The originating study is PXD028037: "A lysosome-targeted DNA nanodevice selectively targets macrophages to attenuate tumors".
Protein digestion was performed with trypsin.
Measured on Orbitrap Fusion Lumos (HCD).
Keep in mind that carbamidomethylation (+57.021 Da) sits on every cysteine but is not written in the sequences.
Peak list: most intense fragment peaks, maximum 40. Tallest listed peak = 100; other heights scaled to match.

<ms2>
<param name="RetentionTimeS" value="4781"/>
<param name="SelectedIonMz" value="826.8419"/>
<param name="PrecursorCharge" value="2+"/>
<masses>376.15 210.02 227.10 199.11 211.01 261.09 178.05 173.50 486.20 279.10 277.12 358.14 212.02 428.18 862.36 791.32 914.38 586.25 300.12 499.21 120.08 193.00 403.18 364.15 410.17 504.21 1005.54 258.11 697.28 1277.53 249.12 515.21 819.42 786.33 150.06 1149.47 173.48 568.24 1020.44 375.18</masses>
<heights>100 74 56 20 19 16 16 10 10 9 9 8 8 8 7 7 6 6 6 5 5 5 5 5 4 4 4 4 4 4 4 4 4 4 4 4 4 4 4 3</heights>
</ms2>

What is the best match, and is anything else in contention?
FESPDSQASAEQPEM
Probability correct: 99%

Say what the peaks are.
150.06,y1 +M
279.10,y2 +E
376.15,y3 +P
504.21,y4 +Q
277.12,b2 +FE
364.15,b3 +S
791.32,b7
862.36,b8 +A
1020.44,b10 +SA
1149.47,b11 +E
1277.53,b12 +Q
261.09,y2-H2O
358.14,y3-H2O
486.20,y4-H2O
249.12,a2
199.11,int. PE-CO
227.10,int. PE
258.11,int. EQ
300.12,int. SPD
428.18,int. PDSQ
499.21,int. PDSQA
586.25,int. PDSQAS
120.08,immonium F

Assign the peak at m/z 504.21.
The peak at m/z 504.21 is assigned to y4, which represents the last 4 residues (QPEM), charge 1+.

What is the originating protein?
Vacuolar protein sorting-associated protein 26A (Vps26a, P40336), residues 313 to 327.